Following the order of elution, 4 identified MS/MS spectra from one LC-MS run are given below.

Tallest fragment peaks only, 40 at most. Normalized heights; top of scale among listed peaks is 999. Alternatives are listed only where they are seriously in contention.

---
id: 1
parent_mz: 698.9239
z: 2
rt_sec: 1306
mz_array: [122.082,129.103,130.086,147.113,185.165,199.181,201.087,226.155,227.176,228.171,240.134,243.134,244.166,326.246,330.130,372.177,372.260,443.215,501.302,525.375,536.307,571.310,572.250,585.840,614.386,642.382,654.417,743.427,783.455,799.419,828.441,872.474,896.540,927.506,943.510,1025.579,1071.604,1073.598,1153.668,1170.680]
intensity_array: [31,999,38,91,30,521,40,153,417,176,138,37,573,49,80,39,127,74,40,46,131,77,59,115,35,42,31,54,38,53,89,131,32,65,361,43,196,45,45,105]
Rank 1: LLVKAEELEKPK 0.99
Intensity explained: 88%; Bonds covered: 11 of 11
Fragment assignments:
- y1-H2O, 129.103
- y2, 244.166
- a2, 199.181
- b2, 227.176
- y8, 943.510
- y9, 1071.604
- internal VK, 228.171
- y2-H2O, 226.155
- y7, 872.474
- y9(2+), 536.307
- y3, 372.260
- y10(2+), 585.840
- y10, 1170.680
- y1, 147.113
- internal AEE, 330.130
- internal AEEL, 443.215
- y6, 743.427
- b3, 326.246
- b5, 525.375
- b9, 1025.579
- y11(2+), 642.382
- y4, 501.302
- internal AE, 201.087
- internal EEL, 372.177
- y1-NH3, 130.086
- b7, 783.455
- internal EL, 243.134
- y5, 614.386
- b8, 896.540
- b6, 654.417

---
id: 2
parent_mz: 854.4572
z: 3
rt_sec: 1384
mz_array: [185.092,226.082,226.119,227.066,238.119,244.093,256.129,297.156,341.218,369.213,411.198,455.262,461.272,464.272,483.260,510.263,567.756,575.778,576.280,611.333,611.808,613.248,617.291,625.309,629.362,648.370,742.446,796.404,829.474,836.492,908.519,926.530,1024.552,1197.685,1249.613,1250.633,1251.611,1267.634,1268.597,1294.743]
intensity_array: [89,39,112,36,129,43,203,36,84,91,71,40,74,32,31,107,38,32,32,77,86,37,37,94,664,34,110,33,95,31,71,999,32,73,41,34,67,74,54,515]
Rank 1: QN[Deamidated]EKEKPQANVPSALPSLPAGSGLK 0.85; alternatively Q[Deamidated]NEKEKPQANVPSALPSLPAGSGLK 0.05
Intensity explained: 85%; Bonds covered: 8 of 24
Fragment assignments for the first candidate:
- y10, 926.530
- y7, 629.362
- y14, 1294.743
- internal PSA, 256.129
- internal PSA-H2O, 238.119
- internal PQ, 226.119
- y8, 742.446
- internal PQANV, 510.263
- y9, 829.474
- b11-H2O(2+), 625.309
- internal PSAL, 369.213
- internal PS, 185.092
- b11, 1267.634
- y5, 461.272
- y13, 1197.685
- y10-H2O, 908.519
- internal PQAN, 411.198
- b2, 244.093
- b11-H2O, 1249.613
- b2-H2O, 226.082
- b5-NH3, 613.248
- internal PQA, 297.156
- b2-NH3, 227.066
- b10-H2O(2+)+i, 576.280
- b10-H2O(2+), 575.778
- internal EKPQ, 483.260

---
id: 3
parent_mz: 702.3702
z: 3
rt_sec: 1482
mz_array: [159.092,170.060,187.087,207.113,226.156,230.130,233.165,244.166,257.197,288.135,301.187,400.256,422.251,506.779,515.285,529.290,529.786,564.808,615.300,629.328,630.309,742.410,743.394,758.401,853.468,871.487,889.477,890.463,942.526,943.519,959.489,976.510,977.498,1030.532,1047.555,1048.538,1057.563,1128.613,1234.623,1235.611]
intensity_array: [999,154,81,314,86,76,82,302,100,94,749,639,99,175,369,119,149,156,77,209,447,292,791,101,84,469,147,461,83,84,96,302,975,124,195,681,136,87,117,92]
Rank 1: KKKEDELWASFLN[Deamidated]DVGPK 0.99
Intensity explained: 75%; Bonds covered: 12 of 17
Fragment assignments:
- imm. W, 159.092
- y9, 977.498
- y7, 743.394
- y3, 301.187
- y10, 1048.538
- y4, 400.256
- b7, 871.487
- y8, 890.463
- y6, 630.309
- y5, 515.285
- y2, 244.166
- b9(2+), 564.808
- b8, 1057.563
- y10-H2O, 1030.532
- b8(2+), 529.290
- y11, 1234.623
- b6, 758.401
- b2, 257.197
- y9-H2O, 959.489
- b9, 1128.613
- y2-H2O, 226.156
- b7-H2O, 853.468

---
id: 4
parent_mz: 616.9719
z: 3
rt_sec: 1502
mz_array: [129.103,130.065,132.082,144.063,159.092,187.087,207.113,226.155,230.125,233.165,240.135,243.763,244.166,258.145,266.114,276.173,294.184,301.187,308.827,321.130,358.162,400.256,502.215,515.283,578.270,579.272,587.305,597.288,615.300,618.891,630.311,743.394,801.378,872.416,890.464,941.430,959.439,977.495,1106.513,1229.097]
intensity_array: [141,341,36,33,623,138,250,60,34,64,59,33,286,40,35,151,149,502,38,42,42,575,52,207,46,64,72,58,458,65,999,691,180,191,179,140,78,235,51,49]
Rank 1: KEDELWASFLN[Deamidated]DVGPK 0.99
Intensity explained: 81%; Bonds covered: 13 of 15
Fragment assignments:
- y6, 630.311
- y7, 743.394
- imm. W, 159.092
- y4, 400.256
- y3, 301.187
- b5, 615.300
- y2, 244.166
- y9, 977.495
- y5, 515.283
- b7, 872.416
- b6, 801.378
- y8, 890.464
- y1-H2O, 129.103
- b8-H2O, 941.430
- b3(2+), 187.087
- b8, 959.439
- a5, 587.305
- y2-H2O, 226.155
- b2-H2O, 240.135
- b5-H2O, 597.288
- b4, 502.215
- b9, 1106.513
- internal DEL, 358.162
- b2, 258.145

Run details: Organism: Homo sapiens. The study characterizes post-translational modifications of mammalian Bcnt/Cfdp1 protein, which shows unusual mobility on SDS-PAGE and is acetylated in vitro by CREB-binding protein. Bcnt protein acetylated in vitro and Bcnt isolated from cells (in vivo) were digested with trypsin or Asp-N and analyzed by LC-MS/MS to map phosphorylation and acetylation sites. Bcnt protein (in vitro CBP-acetylated or purified from cells) digested with trypsin or Asp-N; LC-MS/MS on Q Exactive for phosphorylation and acetylation site mapping. Experimental condition: method: trypsin digestion; ptm analysed: phosphorylation. Protease used: trypsin. Precursors were fragmented using HCD.